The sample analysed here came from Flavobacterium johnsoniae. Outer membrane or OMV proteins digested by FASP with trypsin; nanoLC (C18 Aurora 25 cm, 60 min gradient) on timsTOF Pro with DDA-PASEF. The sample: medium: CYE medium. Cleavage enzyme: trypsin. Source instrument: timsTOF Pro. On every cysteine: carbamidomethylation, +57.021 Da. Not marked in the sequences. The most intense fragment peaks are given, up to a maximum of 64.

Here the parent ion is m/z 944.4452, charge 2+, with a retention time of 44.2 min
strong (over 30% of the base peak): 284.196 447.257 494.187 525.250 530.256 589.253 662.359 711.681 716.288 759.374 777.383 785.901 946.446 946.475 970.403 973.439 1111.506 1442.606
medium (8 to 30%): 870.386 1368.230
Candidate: M[Oxidation]SMYENIIILCGHYK (35%) or MSM[Oxidation]YENIIILCGHYK (10%)
Ion assignments for the leading candidate:
777.383  y6
1111.506  b9